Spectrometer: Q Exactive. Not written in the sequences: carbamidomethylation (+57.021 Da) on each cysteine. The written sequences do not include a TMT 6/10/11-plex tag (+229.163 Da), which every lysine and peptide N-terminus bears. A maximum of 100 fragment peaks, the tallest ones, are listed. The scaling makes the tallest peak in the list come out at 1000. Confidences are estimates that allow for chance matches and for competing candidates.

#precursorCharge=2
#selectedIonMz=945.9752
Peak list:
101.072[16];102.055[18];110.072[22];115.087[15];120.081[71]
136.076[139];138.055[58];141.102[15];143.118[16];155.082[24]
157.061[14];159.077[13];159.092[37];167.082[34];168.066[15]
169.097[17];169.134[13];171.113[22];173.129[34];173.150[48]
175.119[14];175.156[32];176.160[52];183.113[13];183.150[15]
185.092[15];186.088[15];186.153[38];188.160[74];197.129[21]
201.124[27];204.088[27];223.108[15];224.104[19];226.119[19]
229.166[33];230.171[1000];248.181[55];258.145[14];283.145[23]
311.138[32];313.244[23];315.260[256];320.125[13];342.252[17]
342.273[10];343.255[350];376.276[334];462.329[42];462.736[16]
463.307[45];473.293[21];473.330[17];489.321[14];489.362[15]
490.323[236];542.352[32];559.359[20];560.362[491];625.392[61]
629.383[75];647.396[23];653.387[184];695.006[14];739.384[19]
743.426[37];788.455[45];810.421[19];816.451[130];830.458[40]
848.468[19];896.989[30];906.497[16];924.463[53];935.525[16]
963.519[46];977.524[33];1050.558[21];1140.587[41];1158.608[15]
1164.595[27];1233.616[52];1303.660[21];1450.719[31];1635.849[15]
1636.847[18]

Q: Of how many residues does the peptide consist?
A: 11 residues long.

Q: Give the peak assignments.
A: F immonium at 120.081; Y immonium at 136.076; internal-PS-18 at 167.082; internal-PS at 185.092; intact tag at 230.171; internal-FY-28 at 283.145; internal-FY at 311.138; a1 at 315.260; b1 at 343.255; y1 at 376.276; a2 at 462.329; y2 at 463.307; b2 at 490.323; y3-18 at 542.352; y3 at 560.362; a3 at 625.392; y4-98 at 629.383; b3 at 653.387; y5-98 at 743.426; a4 at 788.455; b4 at 816.451; y6-98 at 830.458; precursor-98(2+) at 896.989; a5 at 935.525; b5 at 963.519; y7-98 at 977.524; b6 at 1050.558; y8-98 at 1140.587; b7 at 1164.595; b8-98 at 1233.616; y9-98 at 1303.660; y10-98 at 1450.719

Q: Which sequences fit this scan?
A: IFYYFSNS[Phospho]PSK
Probability correct: 0.99

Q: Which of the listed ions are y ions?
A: y1, y2 and y3.